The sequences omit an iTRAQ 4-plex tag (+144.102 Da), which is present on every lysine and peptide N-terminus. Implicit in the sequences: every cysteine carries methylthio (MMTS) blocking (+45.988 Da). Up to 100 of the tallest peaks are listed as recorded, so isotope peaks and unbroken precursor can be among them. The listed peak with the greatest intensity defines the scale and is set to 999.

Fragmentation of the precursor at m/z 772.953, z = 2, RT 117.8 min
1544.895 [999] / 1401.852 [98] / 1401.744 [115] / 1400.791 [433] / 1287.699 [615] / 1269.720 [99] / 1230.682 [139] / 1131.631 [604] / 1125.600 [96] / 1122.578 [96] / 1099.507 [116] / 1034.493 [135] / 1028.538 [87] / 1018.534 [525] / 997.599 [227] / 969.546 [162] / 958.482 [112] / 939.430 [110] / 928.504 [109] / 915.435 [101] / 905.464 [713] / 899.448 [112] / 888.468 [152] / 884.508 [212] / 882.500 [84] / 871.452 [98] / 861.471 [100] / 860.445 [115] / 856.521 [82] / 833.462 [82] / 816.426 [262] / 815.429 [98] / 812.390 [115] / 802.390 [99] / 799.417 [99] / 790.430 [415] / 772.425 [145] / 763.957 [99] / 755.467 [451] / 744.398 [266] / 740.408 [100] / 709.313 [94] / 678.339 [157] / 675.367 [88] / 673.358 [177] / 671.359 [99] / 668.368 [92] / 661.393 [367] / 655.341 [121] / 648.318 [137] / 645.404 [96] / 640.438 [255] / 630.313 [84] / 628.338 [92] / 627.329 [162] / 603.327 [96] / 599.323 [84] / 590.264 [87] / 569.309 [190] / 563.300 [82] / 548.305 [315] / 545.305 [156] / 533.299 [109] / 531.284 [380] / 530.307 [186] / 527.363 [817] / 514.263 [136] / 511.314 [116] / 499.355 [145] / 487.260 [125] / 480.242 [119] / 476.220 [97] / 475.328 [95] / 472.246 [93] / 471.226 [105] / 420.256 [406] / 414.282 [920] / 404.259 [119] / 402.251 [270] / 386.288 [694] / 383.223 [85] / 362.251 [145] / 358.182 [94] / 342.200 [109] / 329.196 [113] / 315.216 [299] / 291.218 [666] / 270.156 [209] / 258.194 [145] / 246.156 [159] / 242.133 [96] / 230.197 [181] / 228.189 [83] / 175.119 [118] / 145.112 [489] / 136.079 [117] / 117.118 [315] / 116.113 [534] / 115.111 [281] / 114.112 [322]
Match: IGVLIDEIQEK
Chance of being right: 99%
Modified residues: only the fixed ones; Chemical formula: C64[13C]6H121N15[15N]2O21; Explained intensity: 59%; Organism: Acidithiobacillus ferrooxidans; Precursor neutral mass: 1543.891 Da
Assigned peaks: 114.112 [reporter ion] | 115.111 [reporter ion] | 116.113 [reporter ion] | 117.118 [reporter ion] | 230.197 [a(1)] | 258.194 [b(1)] | 291.218 [y(1)] | 315.216 [b(2)] | 342.200 [internal LID] | 386.288 [a(3)] | 402.251 [y(2)-H2O] | 414.282 [b(3)] | 420.256 [y(2)] | 527.363 [b(4)] | 530.307 [y(3)-H2O] | 531.284 [y(3)-NH3] | 548.305 [y(3)] | 640.438 [b(5)] | 661.393 [y(4)] | 755.467 [b(6)] | 763.957 [precursor-H2O^2] | 790.430 [y(5)] | 856.521 [a(7)] | 884.508 [b(7)] | 905.464 [y(6)] | 997.599 [b(8)] | 1018.534 [y(7)] | 1131.631 [y(8)] | 1230.682 [y(9)] | 1269.720 [y(10)-H2O] | 1287.699 [y(10)] | 1544.895 [precursor]

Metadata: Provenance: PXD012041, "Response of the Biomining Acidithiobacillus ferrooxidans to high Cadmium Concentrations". Source species: Acidithiobacillus ferrooxidans ATCC 53993. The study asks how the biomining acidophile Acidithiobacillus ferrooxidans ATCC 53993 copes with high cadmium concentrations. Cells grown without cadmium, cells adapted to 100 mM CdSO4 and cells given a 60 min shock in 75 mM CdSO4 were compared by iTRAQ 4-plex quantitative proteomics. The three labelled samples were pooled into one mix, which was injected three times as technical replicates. Experimental condition: strain: ATCC 53993; material: cells; itraq mix: control (114), adapted to 100 mM CdSO4 (115), 60 min shock in 75 mM CdSO4 (116). Enzyme used for proteolysis: trypsin. The instrument used was TripleTOF 5600.